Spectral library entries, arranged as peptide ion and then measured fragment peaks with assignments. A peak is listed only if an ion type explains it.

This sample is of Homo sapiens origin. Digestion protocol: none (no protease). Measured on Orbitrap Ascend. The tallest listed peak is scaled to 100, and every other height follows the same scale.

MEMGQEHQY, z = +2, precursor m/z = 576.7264
peak_mz=110.071; rel=11; ion=immonium H
peak_mz=136.076; rel=36; ion=immonium Y
peak_mz=182.081; rel=28; ion=y1
peak_mz=233.095; rel=44; ion=a2
peak_mz=261.091; rel=47; ion=b2
peak_mz=447.198; rel=23; ion=y3
peak_mz=761.316; rel=43; ion=y6
peak_mz=892.361; rel=100; ion=y7
peak_mz=1021.412; rel=21; ion=y8
Posterior probability: 99%

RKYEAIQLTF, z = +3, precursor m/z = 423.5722
peak_mz=120.081; rel=100; ion=immonium F
peak_mz=166.087; rel=64; ion=y1
peak_mz=197.129; rel=4; ion=internal LT-H2O
peak_mz=214.156; rel=3; ion=internal IQ-CO
peak_mz=215.140; rel=4; ion=internal LT
peak_mz=242.151; rel=6; ion=internal IQ
peak_mz=249.125; rel=4; ion=y2-H2O
peak_mz=267.134; rel=15; ion=y2
peak_mz=285.203; rel=3; ion=b2
peak_mz=381.220; rel=12; ion=b6++
peak_mz=492.786; rel=4; ion=b8-H2O++
peak_mz=501.790; rel=4; ion=b8++
peak_mz=559.299; rel=4; ion=b4-H2O
peak_mz=577.310; rel=8; ion=b4
peak_mz=620.351; rel=3; ion=a5
peak_mz=648.347; rel=22; ion=b5
peak_mz=733.437; rel=45; ion=a6
peak_mz=761.431; rel=35; ion=b6
peak_mz=861.493; rel=20; ion=a7
peak_mz=871.478; rel=21; ion=b7-H2O
peak_mz=872.463; rel=11; ion=b7-NH3
peak_mz=889.489; rel=70; ion=b7
peak_mz=1103.620; rel=19; ion=b9
Posterior probability: 99%

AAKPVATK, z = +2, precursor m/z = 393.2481
peak_mz=115.087; rel=5; ion=a2
peak_mz=129.102; rel=84; ion=y1-H2O
peak_mz=130.086; rel=10; ion=y1-NH3
peak_mz=143.081; rel=2; ion=b2
peak_mz=147.113; rel=8; ion=y1
peak_mz=169.133; rel=12; ion=internal PV-CO
peak_mz=197.129; rel=4; ion=internal PV
peak_mz=200.140; rel=14; ion=internal AK
peak_mz=230.150; rel=4; ion=y2-H2O
peak_mz=248.160; rel=13; ion=y2
peak_mz=268.166; rel=13; ion=internal PVA
peak_mz=301.187; rel=2; ion=y3-H2O
peak_mz=313.697; rel=3; ion=y6-NH3++
peak_mz=319.198; rel=18; ion=y3
peak_mz=351.203; rel=4; ion=b4-NH3
peak_mz=357.728; rel=5; ion=y7++
peak_mz=369.213; rel=9; ion=internal PVAT
peak_mz=396.261; rel=7; ion=internal AKPV
peak_mz=418.267; rel=3; ion=y4
peak_mz=497.310; rel=9; ion=y5-H2O
peak_mz=515.319; rel=100; ion=y5
peak_mz=538.335; rel=9; ion=b6
peak_mz=625.404; rel=3; ion=y6-H2O
peak_mz=639.386; rel=3; ion=b7
peak_mz=643.413; rel=35; ion=y6
peak_mz=714.453; rel=5; ion=y7
peak_mz=785.490; rel=30; ion=precursor
Posterior probability: 99%

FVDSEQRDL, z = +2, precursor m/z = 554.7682
peak_mz=120.081; rel=90; ion=immonium F
peak_mz=219.150; rel=100; ion=a2
peak_mz=247.144; rel=18; ion=b2
peak_mz=531.289; rel=20; ion=y4
peak_mz=747.363; rel=43; ion=y6
peak_mz=961.462; rel=31; ion=y8
Posterior probability: 99%

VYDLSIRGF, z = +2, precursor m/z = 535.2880
peak_mz=120.081; rel=93; ion=immonium F
peak_mz=136.076; rel=58; ion=immonium Y
peak_mz=166.086; rel=32; ion=y1
peak_mz=235.144; rel=39; ion=a2
peak_mz=263.139; rel=5; ion=b2
peak_mz=378.167; rel=11; ion=b3
peak_mz=492.295; rel=5; ion=y4
peak_mz=579.325; rel=27; ion=y5
peak_mz=692.409; rel=26; ion=y6
peak_mz=807.437; rel=100; ion=y7
peak_mz=970.500; rel=24; ion=y8
Posterior probability: 99%

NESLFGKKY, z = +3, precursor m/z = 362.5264
peak_mz=120.081; rel=48; ion=immonium F
peak_mz=136.076; rel=36; ion=immonium Y
peak_mz=173.129; rel=29; ion=internal SL-CO
peak_mz=183.113; rel=4; ion=internal SL-H2O
peak_mz=186.124; rel=17; ion=internal GK
peak_mz=201.124; rel=4; ion=internal SL
peak_mz=226.083; rel=3; ion=b2-H2O
peak_mz=257.198; rel=3; ion=internal KK
peak_mz=310.176; rel=22; ion=y2
peak_mz=314.219; rel=5; ion=internal GKK
peak_mz=333.193; rel=6; ion=internal FGK
peak_mz=438.274; rel=6; ion=y3
peak_mz=461.287; rel=5; ion=internal FGKK
peak_mz=495.293; rel=66; ion=y4
peak_mz=642.362; rel=100; ion=y5
peak_mz=755.446; rel=32; ion=y6
peak_mz=842.477; rel=18; ion=y7
peak_mz=953.501; rel=4; ion=y8-H2O
Posterior probability: 99%